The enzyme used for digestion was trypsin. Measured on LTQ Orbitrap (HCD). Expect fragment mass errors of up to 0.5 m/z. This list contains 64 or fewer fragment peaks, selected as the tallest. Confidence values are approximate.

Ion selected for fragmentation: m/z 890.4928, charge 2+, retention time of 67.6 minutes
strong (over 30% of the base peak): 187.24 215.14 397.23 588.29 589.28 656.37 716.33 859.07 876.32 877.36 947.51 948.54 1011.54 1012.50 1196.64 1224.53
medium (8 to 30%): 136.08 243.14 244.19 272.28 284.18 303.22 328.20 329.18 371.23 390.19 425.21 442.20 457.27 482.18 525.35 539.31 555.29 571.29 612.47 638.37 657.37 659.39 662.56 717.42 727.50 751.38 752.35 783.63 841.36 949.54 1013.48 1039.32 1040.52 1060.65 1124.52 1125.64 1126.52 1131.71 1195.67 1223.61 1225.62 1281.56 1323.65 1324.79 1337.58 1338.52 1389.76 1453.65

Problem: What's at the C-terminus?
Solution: Arginine, written R.

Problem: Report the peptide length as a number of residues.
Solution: It has 16 residues.

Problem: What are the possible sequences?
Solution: TIIEQALPM[+15.9949]VNGPKPR
Reliability: 99%
Close rivals: none

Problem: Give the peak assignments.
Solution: a2 187.24, b2 215.14, y2 272.28, b3 328.20, b4 457.27, b6-H2O 638.37, b6 656.37, b6 iso1 657.37, y12^2 662.56, b7-H2O 751.38, y14^2 783.63, y9 1011.54, y10 1124.52, y11 1195.67, y12 1323.65